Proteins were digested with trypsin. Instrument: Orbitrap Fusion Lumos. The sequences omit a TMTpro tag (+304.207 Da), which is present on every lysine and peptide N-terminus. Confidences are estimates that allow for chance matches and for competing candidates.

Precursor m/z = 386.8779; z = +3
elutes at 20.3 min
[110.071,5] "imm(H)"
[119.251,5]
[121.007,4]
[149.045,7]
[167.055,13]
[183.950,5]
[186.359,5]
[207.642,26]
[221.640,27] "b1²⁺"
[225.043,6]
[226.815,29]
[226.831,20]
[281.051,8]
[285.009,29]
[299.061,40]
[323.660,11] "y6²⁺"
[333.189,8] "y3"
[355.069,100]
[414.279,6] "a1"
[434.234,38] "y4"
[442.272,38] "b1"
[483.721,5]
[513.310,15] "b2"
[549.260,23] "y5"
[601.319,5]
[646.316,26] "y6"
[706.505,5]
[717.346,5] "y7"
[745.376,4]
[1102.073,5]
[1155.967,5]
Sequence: HAPN[+0.9840]TGTR (confident, 99%)
Monoisotopic mass: 1157.6114 Da; Explained intensity: 38%; Stretches of unproven order: G6-R8